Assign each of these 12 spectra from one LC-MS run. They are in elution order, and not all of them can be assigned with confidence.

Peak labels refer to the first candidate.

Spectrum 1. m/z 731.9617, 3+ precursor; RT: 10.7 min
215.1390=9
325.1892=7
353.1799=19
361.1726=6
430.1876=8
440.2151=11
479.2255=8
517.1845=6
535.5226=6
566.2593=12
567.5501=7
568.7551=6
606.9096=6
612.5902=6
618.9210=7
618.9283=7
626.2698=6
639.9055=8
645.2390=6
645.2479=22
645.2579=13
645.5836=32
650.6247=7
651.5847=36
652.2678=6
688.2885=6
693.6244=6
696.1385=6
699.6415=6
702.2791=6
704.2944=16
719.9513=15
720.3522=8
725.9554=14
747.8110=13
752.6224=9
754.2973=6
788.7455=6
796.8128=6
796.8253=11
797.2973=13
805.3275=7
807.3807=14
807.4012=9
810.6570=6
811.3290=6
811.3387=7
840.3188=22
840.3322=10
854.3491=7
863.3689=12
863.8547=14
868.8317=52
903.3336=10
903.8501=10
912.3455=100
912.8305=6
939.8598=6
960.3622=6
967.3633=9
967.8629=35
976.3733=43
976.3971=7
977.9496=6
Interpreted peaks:
m/z 215.14: a(2)
m/z 353.18: b(3)-H2O
m/z 440.22: b(4)-H2O
m/z 568.76: y(10)++
m/z 626.27: y(11)++
m/z 704.29: y(13)-H3PO4++
m/z 720.35: y(6)
m/z 725.96: precursor-H2O+++
m/z 747.81: y(14)-H3PO4++
m/z 807.38: y(7)
m/z 840.32: y(15)++
m/z 868.83: y(16)++
m/z 903.33: y(17)-H2O++
m/z 912.35: y(17)++
m/z 967.36: y(18)-H2O++
m/z 967.86: y(18)-NH3++
m/z 976.37: y(18)++
Best candidate: EIQSGSSS(+79.97)SDAEESSEDNKK
Posterior probability: 0.50
Other candidates: EIQSGSSSS(+79.97)DAEESSEDNKK (prob. 0.40); EIQSGSS(+79.97)SSDAEESSEDNKK (prob. 0.05)
Species: Homo sapiens

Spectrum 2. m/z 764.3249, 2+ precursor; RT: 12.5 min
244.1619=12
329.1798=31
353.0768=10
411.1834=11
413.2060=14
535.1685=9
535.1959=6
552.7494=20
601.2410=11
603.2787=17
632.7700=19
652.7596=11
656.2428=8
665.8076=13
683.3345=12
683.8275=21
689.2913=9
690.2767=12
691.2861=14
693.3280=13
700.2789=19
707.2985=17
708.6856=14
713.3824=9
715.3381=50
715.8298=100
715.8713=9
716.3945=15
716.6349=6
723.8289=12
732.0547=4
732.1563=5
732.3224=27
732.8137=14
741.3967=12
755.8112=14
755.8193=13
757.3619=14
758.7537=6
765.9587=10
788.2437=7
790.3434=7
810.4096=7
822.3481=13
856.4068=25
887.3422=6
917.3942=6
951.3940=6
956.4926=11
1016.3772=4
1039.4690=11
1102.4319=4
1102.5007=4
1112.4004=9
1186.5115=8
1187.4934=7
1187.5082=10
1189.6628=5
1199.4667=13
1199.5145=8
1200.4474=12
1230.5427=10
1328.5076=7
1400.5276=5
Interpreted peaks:
m/z 244.16: y(2)
m/z 329.18: b(3)
m/z 413.21: internal PSEV
m/z 656.24: y(11)-NH3++
m/z 689.29: y(6)-H3PO4
m/z 700.28: y(12)++
m/z 715.34: precursor-H3PO4++
m/z 732.32: precursor-CH4SO++
m/z 755.81: precursor-NH3++
m/z 856.41: b(8)
m/z 917.39: y(8)-H3PO4
m/z 1102.43: y(9)
m/z 1186.51: b(11)-H3PO4
m/z 1187.51: b(11)-H3PO4 isotope
m/z 1199.47: y(10)
m/z 1230.54: y(11)-H3PO4
m/z 1328.51: y(11)
Best candidate: KAEPSEVDM(+15.99)NS(+79.97)PK
Posterior probability: 0.90
Other candidates: KAEPS(+79.97)EVDM(+15.99)NSPK (prob. 0.10)
Chemical formula: C59H99N16O27PS; Matched intensity: 32%; Species: Homo sapiens; Order not shown by the fragments: S5-D8, M9-S11, P12-K13

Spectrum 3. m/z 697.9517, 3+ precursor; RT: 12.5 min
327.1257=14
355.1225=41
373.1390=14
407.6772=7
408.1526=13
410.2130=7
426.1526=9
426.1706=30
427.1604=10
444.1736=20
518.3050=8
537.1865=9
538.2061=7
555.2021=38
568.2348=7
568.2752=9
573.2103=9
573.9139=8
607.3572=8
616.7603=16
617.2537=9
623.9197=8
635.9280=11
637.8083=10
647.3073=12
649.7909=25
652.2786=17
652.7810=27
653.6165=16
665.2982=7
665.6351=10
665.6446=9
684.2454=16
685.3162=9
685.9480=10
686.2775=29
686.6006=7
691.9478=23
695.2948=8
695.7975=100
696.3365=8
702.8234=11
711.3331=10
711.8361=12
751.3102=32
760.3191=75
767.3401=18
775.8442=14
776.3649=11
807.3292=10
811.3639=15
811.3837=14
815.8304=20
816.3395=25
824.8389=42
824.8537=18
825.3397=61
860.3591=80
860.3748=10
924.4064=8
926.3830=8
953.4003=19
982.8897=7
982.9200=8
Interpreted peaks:
m/z 355.12: b(4)-H2O
m/z 373.14: b(4)
m/z 407.68: y(6)++
m/z 444.17: b(5)
m/z 518.31: y(4)
m/z 555.20: b(6)-H2O
m/z 573.21: b(6)
m/z 616.76: y(10)++
m/z 635.93: y(17)+++
m/z 652.28: y(11)++
m/z 665.30: precursor-H3PO4+++
m/z 665.64: precursor-H3PO4+++ isotope
m/z 684.25: b(7)-H2O
m/z 691.95: precursor-H2O+++
m/z 695.80: y(12)++
m/z 711.33: y(13)-H3PO4++
m/z 711.84: y(13)-H3PO4++ isotope
m/z 751.31: y(13)-H2O++
m/z 760.32: y(13)++
m/z 775.84: y(14)-H3PO4++
m/z 811.36: y(15)-H3PO4++
m/z 815.83: y(14)-H2O++
m/z 816.34: y(14)-H2O++ isotope
m/z 824.84: y(14)++
m/z 825.34: y(14)++ isotope
m/z 860.36: y(15)++
m/z 953.40: y(17)++
Best candidate: EGGEAEESATDTTS(+79.97)ETNKR
Posterior probability: 0.65
Other candidates: EGGEAEESATDT(+79.97)TSETNKR (prob. 0.15); EGGEAEESAT(+79.97)DTTSETNKR (prob. 0.10); EGGEAEESATDTT(+79.97)SETNKR (prob. 0.10)
Species: Homo sapiens

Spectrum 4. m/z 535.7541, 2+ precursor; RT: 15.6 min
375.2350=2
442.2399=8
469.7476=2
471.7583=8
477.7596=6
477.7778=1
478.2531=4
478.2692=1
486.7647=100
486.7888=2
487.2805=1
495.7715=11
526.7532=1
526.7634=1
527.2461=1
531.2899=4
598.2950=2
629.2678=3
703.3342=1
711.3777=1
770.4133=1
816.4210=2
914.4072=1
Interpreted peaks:
m/z 375.24: y(3)
m/z 442.24: b(4)
m/z 486.76: precursor-H3PO4++
m/z 526.75: precursor-H2O++
m/z 527.25: precursor-NH3++
m/z 531.29: y(5)-H3PO4
m/z 598.30: b(6)-H3PO4
m/z 629.27: y(5)
m/z 703.33: y(7)-H3PO4
m/z 711.38: b(7)-H3PO4
m/z 816.42: y(8)-H3PO4
m/z 914.41: y(8)
Best candidate: RLGDSS(+79.97)LSR
Posterior probability: 0.50
Other candidates: RLGDS(+79.97)SLSR (prob. 0.45)
Species: Homo sapiens

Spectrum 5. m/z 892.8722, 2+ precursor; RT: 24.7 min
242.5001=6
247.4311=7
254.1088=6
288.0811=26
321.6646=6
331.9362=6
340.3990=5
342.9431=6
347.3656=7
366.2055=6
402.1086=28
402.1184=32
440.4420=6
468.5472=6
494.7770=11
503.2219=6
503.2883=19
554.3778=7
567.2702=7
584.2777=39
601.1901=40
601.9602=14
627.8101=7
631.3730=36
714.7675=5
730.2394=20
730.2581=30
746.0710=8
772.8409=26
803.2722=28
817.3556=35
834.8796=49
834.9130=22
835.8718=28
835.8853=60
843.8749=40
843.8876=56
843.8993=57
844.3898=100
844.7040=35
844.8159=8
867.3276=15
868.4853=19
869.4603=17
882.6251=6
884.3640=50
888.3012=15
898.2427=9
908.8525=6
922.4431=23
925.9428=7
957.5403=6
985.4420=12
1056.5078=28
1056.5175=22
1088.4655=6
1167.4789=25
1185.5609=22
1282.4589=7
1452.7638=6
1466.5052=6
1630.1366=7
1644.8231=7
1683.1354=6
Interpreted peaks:
m/z 503.29: y(4)
m/z 584.28: y(10)-NH3++
m/z 601.19: b(5)
m/z 631.37: y(5)
m/z 730.24: b(6)
m/z 772.84: y(13)++
m/z 843.89: precursor-H3PO4++
m/z 844.39: precursor-H3PO4++ isotope
m/z 884.36: precursor-NH3++
m/z 888.30: b(8)
m/z 957.54: y(9)-H3PO4
m/z 1282.46: b(11)
Best candidate: (-17.03)-QEC(+57.02)EAEASS(+79.97)VKNELK
Posterior probability: 0.80
Other candidates: (-17.03)-QEC(+57.02)EAEAS(+79.97)SVKNELK (prob. 0.05)
Species: Homo sapiens

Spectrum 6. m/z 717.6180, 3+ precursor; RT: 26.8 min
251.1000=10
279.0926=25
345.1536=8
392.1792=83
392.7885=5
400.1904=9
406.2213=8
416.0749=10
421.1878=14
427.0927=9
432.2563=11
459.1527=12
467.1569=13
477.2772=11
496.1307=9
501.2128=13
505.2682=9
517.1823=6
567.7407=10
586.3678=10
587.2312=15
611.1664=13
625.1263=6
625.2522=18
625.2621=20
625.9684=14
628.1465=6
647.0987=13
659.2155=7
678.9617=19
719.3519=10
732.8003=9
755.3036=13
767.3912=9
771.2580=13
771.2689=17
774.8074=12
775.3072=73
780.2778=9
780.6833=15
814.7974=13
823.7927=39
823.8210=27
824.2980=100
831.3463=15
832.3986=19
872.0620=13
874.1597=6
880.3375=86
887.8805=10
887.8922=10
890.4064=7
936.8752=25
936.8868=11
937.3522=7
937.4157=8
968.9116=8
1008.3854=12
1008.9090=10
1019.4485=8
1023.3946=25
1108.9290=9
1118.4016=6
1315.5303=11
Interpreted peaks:
m/z 251.10: a(2)
m/z 279.09: b(2)
m/z 392.18: b(3)
m/z 432.26: y(3)
m/z 501.21: y(9)-H2O++
m/z 505.27: b(4)
m/z 567.74: y(10)++
m/z 771.27: y(13)-H2O++
m/z 774.81: y(14)-H3PO4++
m/z 780.28: y(13)++
m/z 814.80: y(14)-H2O++
m/z 823.79: y(14)++
m/z 831.35: y(15)-H3PO4++
m/z 880.34: y(15)++
m/z 887.89: y(16)-H3PO4++
m/z 890.41: y(8)
m/z 936.88: y(16)++
m/z 1019.45: y(9)
Best candidate: DYLLSES(+79.97)EDEGDNDGERK
Posterior probability: 0.85
Chemical formula: C83H128N23O42P; Matched intensity: 37%; Species: Homo sapiens; Order not shown by the fragments: D1-Y2, E6-E8, G11-G15, E16-K18

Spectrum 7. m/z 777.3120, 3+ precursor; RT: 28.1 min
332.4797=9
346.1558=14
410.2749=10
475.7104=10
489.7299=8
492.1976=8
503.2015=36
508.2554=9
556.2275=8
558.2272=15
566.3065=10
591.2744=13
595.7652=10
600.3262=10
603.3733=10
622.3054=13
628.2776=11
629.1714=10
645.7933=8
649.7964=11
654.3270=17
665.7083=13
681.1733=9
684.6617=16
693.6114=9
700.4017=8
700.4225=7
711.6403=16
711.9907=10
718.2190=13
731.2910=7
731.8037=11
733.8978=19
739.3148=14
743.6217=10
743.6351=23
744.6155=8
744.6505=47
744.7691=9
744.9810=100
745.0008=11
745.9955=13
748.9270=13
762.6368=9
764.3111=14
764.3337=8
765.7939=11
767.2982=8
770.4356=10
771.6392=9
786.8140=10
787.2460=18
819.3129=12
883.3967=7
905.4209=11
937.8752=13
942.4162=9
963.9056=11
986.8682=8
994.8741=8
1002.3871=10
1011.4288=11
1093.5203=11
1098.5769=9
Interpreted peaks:
m/z 503.20: y(9)++
m/z 654.33: y(6)
m/z 744.65: precursor-H3PO4+++
m/z 744.98: precursor-H3PO4+++ isotope
m/z 764.33: b(6)-H2O
m/z 765.79: y(13)-H2O++
m/z 771.64: precursor-NH3+++
m/z 937.88: y(15)++
m/z 1011.43: b(8)
Best candidate: TPEQYYQTFS(+79.97)PS(+79.97)SSHSPAR
Posterior probability: 0.15
Other candidates: TPEQYYQTFS(+79.97)PSS(+79.97)SHSPAR (prob. 0.10); TPEQYYQTFS(+79.97)PSSSHS(+79.97)PAR (prob. 0.10)

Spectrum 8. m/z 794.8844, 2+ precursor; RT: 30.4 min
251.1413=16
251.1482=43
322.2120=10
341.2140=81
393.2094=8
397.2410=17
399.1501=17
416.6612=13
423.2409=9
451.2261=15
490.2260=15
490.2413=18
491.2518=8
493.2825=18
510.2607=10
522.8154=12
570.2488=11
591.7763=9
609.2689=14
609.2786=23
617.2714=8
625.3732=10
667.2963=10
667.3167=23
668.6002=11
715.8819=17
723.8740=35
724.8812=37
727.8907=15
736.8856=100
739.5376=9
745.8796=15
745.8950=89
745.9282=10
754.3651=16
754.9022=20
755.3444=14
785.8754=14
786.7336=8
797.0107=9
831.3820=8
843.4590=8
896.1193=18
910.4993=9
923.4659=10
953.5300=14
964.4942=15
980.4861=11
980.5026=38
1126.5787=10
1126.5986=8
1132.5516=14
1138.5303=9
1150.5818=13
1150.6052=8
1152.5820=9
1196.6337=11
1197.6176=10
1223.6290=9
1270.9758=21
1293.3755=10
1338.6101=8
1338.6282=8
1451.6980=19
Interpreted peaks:
m/z 251.15: b(2)
m/z 341.21: y(3)
m/z 451.23: b(4)
m/z 609.27: y(5)
m/z 667.30: b(6)
m/z 745.90: precursor-H3PO4++
m/z 785.88: precursor-H2O++
m/z 953.53: y(9)-H3PO4
m/z 980.50: b(9)
m/z 1138.53: y(10)
m/z 1150.58: b(11)-H3PO4
m/z 1338.61: y(12)
m/z 1451.70: y(13)
Best candidate: HLAESESLLTS(+79.97)PPK
Posterior probability: 0.95
Chemical formula: C66H110N17O26P; Matched intensity: 32%; Species: Homo sapiens; Order not shown by the fragments: A3-E4, S5-E6, S7-L9, T10-S11, P12-K14

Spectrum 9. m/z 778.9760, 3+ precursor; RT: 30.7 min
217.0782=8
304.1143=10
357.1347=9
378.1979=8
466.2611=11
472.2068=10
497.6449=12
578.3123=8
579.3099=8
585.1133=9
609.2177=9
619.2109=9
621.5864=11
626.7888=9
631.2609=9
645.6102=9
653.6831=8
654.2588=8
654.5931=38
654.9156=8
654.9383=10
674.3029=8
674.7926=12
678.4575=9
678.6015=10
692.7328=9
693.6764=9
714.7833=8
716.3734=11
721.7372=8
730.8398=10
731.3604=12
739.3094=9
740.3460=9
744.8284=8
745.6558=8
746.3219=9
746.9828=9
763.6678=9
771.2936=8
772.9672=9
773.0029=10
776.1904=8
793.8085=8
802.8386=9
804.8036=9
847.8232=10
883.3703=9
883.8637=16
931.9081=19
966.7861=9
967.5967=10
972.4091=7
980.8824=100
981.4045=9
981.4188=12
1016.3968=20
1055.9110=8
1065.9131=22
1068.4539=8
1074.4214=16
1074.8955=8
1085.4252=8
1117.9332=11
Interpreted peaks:
m/z 304.11: b(3)
m/z 357.13: b(4)-H2O
m/z 378.20: y(4)
m/z 472.21: b(5)
m/z 578.31: y(6)
m/z 746.32: precursor-H3PO4+++
m/z 772.97: precursor-H2O+++
m/z 883.37: y(16)-H3PO4++
m/z 931.91: y(17)-H3PO4++
m/z 980.88: y(17)++
m/z 1016.40: y(18)++
m/z 1068.45: y(20)-H3PO4++
Best candidate: TSDAPYDSADDWS(+79.97)EHISSSGK
Posterior probability: 0.60
Other candidates: TSDAPYDS(+79.97)ADDWSEHISSSGK (prob. 0.25)
Species: Homo sapiens

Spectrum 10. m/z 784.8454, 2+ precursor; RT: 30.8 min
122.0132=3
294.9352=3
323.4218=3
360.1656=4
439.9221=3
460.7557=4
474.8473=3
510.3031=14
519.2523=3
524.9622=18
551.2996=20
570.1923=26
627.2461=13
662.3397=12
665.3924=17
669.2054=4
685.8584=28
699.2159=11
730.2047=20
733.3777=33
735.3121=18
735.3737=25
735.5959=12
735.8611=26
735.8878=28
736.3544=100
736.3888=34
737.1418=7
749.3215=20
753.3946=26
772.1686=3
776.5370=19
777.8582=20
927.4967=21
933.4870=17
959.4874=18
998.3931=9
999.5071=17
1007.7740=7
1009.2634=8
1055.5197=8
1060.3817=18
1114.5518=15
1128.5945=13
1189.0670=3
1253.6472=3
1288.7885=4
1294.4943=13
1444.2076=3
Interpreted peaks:
m/z 699.22: b(5)
m/z 735.86: precursor-H3PO4++
m/z 999.51: y(8)
m/z 1060.38: b(8)
m/z 1114.55: y(9)
m/z 1294.49: b(10)
Best candidate: RMS(+79.97)DEFVDSFKK
Posterior probability: 0.90
Chemical formula: C65H102N17O24PS; Matched intensity: 13%; Species: Homo sapiens; Order not shown by the fragments: R1-S3, F6-D8, S9-F10

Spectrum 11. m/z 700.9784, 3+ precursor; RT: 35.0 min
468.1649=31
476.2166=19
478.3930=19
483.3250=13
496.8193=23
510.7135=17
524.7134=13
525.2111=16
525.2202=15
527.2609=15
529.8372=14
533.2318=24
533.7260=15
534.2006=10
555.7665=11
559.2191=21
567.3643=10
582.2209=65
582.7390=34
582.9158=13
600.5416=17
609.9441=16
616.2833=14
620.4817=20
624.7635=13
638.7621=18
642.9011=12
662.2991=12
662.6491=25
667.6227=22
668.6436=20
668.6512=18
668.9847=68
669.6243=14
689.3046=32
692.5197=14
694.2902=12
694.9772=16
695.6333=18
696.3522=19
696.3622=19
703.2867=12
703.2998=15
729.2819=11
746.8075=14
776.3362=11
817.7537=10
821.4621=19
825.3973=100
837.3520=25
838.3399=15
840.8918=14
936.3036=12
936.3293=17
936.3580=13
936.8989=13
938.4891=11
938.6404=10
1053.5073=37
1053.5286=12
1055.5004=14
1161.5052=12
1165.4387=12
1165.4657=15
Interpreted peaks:
m/z 468.16: b(8)++
m/z 524.71: b(9)++
m/z 525.21: b(9)++ isotope
m/z 525.22: b(9)++ isotope
m/z 527.26: y(9)++
m/z 533.23: b(10)-H3PO4++
m/z 534.20: b(4)
m/z 582.22: b(10)++
m/z 638.76: b(11)++
m/z 694.29: b(12)-H2O++
m/z 694.98: precursor-H2O+++
m/z 696.35: y(6)
m/z 703.29: b(12)++
m/z 746.81: b(13)++
m/z 825.40: y(7)
m/z 837.35: b(8)-H3PO4
m/z 938.49: y(8)
m/z 1053.51: y(9)
Best candidate: TKS(+79.97)HDDGNIDLESDSFLK
Posterior probability: 0.55
Other candidates: T(+79.97)KSHDDGNIDLESDSFLK (prob. 0.35)
Species: Homo sapiens

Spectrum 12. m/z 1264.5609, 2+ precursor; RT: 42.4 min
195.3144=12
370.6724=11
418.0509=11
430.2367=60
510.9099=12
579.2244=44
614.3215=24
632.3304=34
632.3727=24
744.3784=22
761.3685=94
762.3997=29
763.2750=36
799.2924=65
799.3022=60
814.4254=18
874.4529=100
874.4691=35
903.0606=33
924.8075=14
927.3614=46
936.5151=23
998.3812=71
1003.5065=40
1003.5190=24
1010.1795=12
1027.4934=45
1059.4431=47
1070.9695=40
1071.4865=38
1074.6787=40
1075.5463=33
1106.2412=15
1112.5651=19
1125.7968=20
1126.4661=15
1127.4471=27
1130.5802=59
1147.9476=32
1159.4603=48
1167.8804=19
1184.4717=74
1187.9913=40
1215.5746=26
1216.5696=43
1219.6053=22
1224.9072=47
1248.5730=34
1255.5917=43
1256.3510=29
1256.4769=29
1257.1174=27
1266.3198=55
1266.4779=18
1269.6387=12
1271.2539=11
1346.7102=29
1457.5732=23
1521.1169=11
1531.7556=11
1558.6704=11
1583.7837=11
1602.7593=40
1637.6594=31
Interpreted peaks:
m/z 430.24: y(4)
m/z 579.22: y(5)-H2O
m/z 614.32: b(5)-H2O
m/z 632.33: b(5)
m/z 761.37: b(6)
m/z 799.30: y(7)
m/z 874.45: b(7)
m/z 927.36: y(9)
m/z 998.38: y(10)
m/z 1112.57: b(10)-H2O
m/z 1126.47: y(11)
m/z 1130.58: b(10)
m/z 1215.57: precursor-H3PO4++
m/z 1583.78: b(15)-H2O
m/z 1637.66: y(17)-NH3
Best candidate: ELFIEEIQAGSQGQAGASDS(+79.97)PSAR
Posterior probability: 0.85
Chemical formula: C102H163N30O43P; Matched intensity: 33%; Species: Homo sapiens; Order not shown by the fragments: E1-E5, Q8-G10, S11-G13, G16-A17, S18-S20, P21-R24

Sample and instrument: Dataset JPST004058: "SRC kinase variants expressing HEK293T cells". The sample comes from Homo sapiens. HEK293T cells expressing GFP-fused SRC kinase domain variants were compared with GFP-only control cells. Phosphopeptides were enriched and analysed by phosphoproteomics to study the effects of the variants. The sample: strain: HEK293T; material: cell lysate; extract: TiO2 phosphopeptide enrichment; genotype: GFP only (control). The digesting enzyme was trypsin.